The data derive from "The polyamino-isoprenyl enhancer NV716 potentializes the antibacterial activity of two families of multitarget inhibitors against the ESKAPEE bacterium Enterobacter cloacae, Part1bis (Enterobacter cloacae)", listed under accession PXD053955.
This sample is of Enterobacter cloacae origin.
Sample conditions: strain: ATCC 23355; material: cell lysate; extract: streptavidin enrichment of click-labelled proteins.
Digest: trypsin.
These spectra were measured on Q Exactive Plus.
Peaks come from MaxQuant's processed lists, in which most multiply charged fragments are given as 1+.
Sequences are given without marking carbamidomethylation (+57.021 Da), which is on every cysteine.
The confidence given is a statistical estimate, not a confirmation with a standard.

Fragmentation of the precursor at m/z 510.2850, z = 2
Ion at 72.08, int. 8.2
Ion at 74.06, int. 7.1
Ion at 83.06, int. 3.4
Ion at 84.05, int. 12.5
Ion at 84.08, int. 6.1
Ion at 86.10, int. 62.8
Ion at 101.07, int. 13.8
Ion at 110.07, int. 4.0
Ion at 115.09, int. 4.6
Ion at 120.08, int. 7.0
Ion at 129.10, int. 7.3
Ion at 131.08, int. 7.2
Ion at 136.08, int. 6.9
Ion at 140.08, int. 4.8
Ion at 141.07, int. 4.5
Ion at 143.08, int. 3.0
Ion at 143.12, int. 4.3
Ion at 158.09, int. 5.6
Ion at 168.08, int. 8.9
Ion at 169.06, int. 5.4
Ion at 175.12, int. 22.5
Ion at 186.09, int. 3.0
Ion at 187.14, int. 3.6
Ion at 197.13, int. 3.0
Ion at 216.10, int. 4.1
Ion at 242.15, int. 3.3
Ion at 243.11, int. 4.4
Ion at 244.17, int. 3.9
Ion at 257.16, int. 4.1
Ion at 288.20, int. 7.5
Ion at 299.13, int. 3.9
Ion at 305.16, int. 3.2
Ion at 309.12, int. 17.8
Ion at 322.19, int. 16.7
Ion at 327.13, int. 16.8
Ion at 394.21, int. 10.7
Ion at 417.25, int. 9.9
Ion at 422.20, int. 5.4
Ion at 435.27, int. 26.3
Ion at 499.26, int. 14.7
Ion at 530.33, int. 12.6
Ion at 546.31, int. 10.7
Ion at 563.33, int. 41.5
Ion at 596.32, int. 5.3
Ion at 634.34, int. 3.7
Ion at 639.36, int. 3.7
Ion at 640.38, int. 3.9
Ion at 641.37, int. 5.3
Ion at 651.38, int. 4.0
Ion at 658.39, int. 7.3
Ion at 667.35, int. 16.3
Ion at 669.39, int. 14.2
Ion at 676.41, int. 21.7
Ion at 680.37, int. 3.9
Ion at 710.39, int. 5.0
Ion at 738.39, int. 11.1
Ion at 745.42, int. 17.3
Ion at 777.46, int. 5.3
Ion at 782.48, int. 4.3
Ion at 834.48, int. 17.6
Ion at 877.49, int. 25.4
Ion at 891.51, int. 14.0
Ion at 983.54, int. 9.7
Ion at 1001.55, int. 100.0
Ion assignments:
m/z 175.12: y1
m/z 322.19: y2
m/z 435.27: y3
m/z 563.33: y4
m/z 676.41: y5
m/z 777.46: y6
m/z 834.48: y7
m/z 891.51: y8
m/z 186.09: b2
m/z 243.11: b3
m/z 305.16: y2-NH3
m/z 546.31: y4-NH3
m/z 168.08: b2-H2O
m/z 169.06: b2-NH3
m/z 327.13: b4-NH3
m/z 680.37: b7-H2O
m/z 101.07: a1
m/z 158.09: a2
m/z 216.10: int GGT
m/z 242.15: int LQ
m/z 74.06: T immonium
m/z 84.05: Q-NH3 immonium
m/z 86.10: L/I immonium
m/z 120.08: F immonium
Leading candidate: QGGTLQLFR (99%)
Modified residues: none
Bond coverage: 8 of 8
Neutral mass: 1018.555 Da